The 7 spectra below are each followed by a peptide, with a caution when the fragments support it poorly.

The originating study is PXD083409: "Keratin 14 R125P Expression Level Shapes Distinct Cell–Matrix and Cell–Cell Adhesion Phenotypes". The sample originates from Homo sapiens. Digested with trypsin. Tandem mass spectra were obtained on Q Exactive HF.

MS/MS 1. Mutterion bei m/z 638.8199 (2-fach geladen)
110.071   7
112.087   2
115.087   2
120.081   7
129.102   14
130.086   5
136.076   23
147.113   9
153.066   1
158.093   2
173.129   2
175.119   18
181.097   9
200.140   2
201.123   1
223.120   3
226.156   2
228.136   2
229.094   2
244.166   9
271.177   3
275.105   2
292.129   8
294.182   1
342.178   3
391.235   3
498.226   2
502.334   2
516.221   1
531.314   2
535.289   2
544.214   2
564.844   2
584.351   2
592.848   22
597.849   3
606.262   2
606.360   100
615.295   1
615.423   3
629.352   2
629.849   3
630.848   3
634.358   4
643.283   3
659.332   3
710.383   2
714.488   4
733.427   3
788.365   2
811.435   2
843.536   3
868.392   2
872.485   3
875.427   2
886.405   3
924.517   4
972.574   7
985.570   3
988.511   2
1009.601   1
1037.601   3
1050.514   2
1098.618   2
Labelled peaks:
* 110.071 = imm H
* 120.081 = imm F
* 129.102 = y1-H2O
* 130.086 = y1-NH3
* 147.113 = y1
* 292.129 = a3
* 294.182 = y2
* 391.235 = y3
* 516.221 = a5
* 535.289 = y5
* 544.214 = b5
* 634.358 = y6
* 643.283 = b6
* 733.427 = y7
* 868.392 = b9-H2O
* 886.405 = b9
Match: FN(deam)GSHVVGSPFK
Confidence in the match: fair
Other candidates: none

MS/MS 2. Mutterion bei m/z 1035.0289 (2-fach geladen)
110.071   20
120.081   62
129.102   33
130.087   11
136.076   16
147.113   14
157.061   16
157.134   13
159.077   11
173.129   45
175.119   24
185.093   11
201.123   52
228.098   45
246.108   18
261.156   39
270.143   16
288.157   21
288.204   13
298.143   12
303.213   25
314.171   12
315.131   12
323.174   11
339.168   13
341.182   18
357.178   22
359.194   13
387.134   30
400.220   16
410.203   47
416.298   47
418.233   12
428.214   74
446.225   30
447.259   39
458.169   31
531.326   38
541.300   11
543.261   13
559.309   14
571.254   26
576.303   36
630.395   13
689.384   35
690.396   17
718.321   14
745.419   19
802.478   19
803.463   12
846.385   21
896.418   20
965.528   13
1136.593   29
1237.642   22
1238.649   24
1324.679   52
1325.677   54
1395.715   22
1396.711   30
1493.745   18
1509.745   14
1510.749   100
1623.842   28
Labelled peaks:
* 129.102 = y1-H2O
* 130.087 = y1-NH3
* 136.076 = imm Y
* 147.113 = y1
* 159.077 = internal SA
* 173.129 = a2
* 201.123 = b2
* 228.098 = internal SSA-H2O
* 246.108 = internal SSA
* 261.156 = y2
* 270.143 = b3-H2O
* 288.157 = b3
* 357.178 = b4-H2O
* 359.194 = internal LSSA
* 418.233 = a5
* 428.214 = b5-H2O
* 446.225 = b5
* 447.259 = y4
* 541.300 = b6-H2O
* 559.309 = b6
* 576.303 = y5
* 689.384 = y6
* 802.478 = y7
* 965.528 = y8
* 1136.593 = y10
* 1237.642 = y11
* 1238.649 = y11 M+1
* 1324.679 = y12
* 1325.677 = y12 M+1
* 1395.715 = y13
* 1396.711 = y13 M+1
* 1493.745 = b15
* 1510.749 = y14
* 1623.842 = y15
Match: SLSSAIN(deam)ASTGNYLLESVNK
Confidence in the match: fair
Other candidates: SLSSAINASTGNYLLESVNK as its M+1 isotope (speculative)
The extra dalton could be deamidation or an isotope peak.
Taxon: Homo sapiens

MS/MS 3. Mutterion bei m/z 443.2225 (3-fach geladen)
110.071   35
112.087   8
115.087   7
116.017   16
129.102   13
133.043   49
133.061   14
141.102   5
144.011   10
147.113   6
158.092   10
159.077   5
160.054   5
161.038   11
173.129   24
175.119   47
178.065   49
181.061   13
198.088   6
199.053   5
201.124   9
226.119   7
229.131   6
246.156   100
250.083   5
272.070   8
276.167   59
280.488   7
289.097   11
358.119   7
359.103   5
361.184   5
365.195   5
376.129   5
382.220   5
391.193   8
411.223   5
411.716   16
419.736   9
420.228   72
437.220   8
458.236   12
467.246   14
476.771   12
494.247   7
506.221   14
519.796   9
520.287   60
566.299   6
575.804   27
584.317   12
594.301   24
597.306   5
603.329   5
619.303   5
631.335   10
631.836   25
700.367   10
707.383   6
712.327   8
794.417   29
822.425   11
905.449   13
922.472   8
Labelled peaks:
* 112.087 = imm R-NH3
* 133.043 = a1
* 158.092 = y1-NH3
* 173.129 = internal SL-CO
* 175.119 = y1
* 201.124 = internal SL
* 226.119 = internal PQ
* 229.131 = y2-NH3
* 246.156 = y2
* 272.070 = b2-NH3
* 289.097 = b2
* 358.119 = b3-H2O
* 359.103 = b3-NH3
* 361.184 = y3
* 376.129 = b3
* 382.220 = internal PQR
* 411.716 = y7-NH3++
* 420.228 = y7++
* 437.220 = p-H2O+++
* 458.236 = y4
* 476.771 = y8++
* 520.287 = y9++
* 575.804 = y10-NH3++
* 584.317 = y10++
* 594.301 = internal PQRPN(deam)
* 597.306 = y5-NH3
* 822.425 = y7-NH3
Match: C(cam)QSLPQRPN(deam)AR
Confidence in the match: firm
Other candidates: none
Modified residues: carbamidomethylation on C1 and deamidation on N9; Taxon: Homo sapiens

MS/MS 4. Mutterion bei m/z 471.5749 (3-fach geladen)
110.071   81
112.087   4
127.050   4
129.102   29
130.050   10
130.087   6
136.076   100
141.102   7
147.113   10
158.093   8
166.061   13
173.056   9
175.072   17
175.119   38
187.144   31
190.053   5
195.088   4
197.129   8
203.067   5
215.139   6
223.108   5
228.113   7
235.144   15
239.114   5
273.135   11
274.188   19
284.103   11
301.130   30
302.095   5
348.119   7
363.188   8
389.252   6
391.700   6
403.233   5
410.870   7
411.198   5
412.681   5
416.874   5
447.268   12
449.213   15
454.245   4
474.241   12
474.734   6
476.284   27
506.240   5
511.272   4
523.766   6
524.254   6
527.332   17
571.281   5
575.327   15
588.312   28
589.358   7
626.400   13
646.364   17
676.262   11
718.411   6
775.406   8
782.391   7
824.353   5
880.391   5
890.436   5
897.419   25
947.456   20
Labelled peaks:
* 110.071 = imm H
* 112.087 = imm R-NH3
* 158.093 = y1-NH3
* 175.119 = y1
* 389.252 = y3
* 412.681 = b6++
* 476.284 = y4
* 718.411 = y6
* 824.353 = b6
Match: KNH(cam)EEEISTLR
Confidence in the match: tentative
Other candidates: KNHE(cam)EEISTLR (speculative); KNHEE(cam)EISTLR (speculative)
Too few site-determining ions to place the modification firmly.

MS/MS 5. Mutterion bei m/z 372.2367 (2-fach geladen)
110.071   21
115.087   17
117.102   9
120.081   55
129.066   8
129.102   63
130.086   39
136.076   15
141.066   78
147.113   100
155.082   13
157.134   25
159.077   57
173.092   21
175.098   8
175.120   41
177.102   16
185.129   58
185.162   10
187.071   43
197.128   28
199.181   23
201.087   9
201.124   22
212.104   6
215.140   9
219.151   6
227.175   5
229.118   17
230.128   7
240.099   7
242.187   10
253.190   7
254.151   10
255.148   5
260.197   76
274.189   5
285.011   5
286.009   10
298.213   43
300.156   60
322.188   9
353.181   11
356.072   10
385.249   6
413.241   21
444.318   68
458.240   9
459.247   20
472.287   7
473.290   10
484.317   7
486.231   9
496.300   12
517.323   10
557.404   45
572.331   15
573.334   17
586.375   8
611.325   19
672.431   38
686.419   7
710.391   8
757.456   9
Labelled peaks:
* 129.102 = y1-H2O
* 130.086 = y1-NH3
* 147.113 = y1
* 159.077 = a2
* 187.071 = b2
* 242.187 = y2-H2O
* 260.197 = y2
* 298.213 = internal IAL
* 300.156 = b3
* 353.181 = b4-H2O
* 413.241 = internal DIAL
* 444.318 = y4
* 557.404 = y5
* 672.431 = y6
Match: ADIALIK
Confidence in the match: fair
Other candidates: none

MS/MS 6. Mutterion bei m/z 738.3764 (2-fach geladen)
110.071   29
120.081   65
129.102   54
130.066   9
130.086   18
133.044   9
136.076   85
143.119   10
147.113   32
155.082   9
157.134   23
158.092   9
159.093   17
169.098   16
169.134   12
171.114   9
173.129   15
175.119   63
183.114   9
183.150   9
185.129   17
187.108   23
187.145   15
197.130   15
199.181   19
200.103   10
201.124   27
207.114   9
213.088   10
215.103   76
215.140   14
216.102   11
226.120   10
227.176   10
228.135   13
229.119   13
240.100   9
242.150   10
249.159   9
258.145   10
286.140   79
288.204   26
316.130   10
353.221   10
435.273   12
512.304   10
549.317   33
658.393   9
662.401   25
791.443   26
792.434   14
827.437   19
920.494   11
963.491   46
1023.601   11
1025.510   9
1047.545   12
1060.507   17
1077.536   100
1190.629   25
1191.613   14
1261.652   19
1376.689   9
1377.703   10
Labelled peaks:
* 120.081 = imm F
* 157.134 = internal AL-CO
* 158.092 = y1-NH3
* 175.119 = y1
* 185.129 = internal AL
* 187.108 = a2
* 215.103 = b2
* 228.135 = internal LN
* 258.145 = a3
* 286.140 = b3
* 288.204 = y2
* 435.273 = y3
* 549.317 = y4
* 662.401 = y5
* 791.443 = y6
* 963.491 = y7
* 1060.507 = y8-NH3
* 1077.536 = y8
* 1190.629 = y9
* 1261.652 = y10
* 1376.689 = y11
* 1377.703 = y11 M+1
Match: VDALND(cam)EINFLR
Confidence in the match: fair
Other candidates: none

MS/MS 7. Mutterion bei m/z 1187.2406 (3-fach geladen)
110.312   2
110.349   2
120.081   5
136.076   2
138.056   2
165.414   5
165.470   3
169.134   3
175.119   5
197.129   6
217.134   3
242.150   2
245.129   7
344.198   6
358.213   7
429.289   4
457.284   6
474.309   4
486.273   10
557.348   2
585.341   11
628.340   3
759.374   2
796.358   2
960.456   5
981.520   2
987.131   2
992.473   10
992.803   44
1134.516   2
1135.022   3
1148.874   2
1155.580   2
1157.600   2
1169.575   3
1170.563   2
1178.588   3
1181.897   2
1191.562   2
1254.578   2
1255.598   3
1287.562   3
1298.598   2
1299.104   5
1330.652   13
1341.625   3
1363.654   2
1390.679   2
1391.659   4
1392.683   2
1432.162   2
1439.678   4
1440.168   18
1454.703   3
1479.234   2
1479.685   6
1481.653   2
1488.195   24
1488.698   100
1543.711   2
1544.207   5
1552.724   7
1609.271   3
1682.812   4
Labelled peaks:
* 120.081 = imm F
* 136.076 = imm Y
* 169.134 = a2
* 175.119 = y1
* 197.129 = b2
* 344.198 = b3
* 358.213 = internal PFL
* 429.289 = a4
* 457.284 = b4
* 486.273 = internal PFLQ
* 557.348 = a5
* 585.341 = b5
* 1134.516 = y19++
* 1135.022 = y19++ M+1
* 1287.562 = y11
* 1298.598 = y22++
* 1299.104 = y22++ M+1
* 1392.683 = b25-H2O++
* 1439.678 = y25++
* 1479.685 = y26-NH3++
* 1488.195 = y26++
* 1543.711 = y27-NH3++
* 1544.207 = y27-NH3++ M+1
Match: VPFLQPPGQSQLQASYVEFRPSQGC(cam)SP(ox)GYYR
Confidence in the match: speculative
Other candidates: none